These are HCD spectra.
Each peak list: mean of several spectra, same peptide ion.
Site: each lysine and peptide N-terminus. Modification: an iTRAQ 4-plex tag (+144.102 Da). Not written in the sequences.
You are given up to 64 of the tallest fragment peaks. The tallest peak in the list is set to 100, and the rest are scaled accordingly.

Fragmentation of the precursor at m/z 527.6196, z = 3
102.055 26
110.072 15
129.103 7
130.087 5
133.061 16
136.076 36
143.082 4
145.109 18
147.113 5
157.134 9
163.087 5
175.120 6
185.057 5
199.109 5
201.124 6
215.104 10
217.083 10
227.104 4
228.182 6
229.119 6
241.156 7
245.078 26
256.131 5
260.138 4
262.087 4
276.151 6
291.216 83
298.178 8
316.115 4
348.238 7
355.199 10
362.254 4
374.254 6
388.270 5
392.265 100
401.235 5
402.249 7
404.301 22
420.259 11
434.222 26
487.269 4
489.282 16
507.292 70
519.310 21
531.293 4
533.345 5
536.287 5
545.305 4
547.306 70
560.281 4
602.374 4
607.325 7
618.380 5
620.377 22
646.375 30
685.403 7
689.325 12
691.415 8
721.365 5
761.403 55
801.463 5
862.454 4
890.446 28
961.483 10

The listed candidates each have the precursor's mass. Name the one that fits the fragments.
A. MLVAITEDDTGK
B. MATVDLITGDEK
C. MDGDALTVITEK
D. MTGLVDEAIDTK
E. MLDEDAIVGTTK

MTGLVDEAIDTK, candidate D.

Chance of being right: 99%
Assigned peaks: {"y2": 392.265, "y1": 291.216, "y3": 507.292, "b4": 547.306, "b6": 761.403, "b5": 646.375, "b7": 890.446, "internal DE": 245.078, "imm E": 102.055, "b3": 434.222, "y4": 620.377, "a4": 519.310, "cleaved tag": 145.109, "y3-H2O": 489.282, "internal VD": 215.104, "b8": 961.483, "internal DT": 217.083, "y5": 691.415, "internal ID": 229.119, "b1": 276.151, "internal ID-CO": 201.124, "y2-H2O": 374.254, "a5": 618.380, "a7": 862.454, "internal DEA": 316.115, "y4-H2O": 602.374}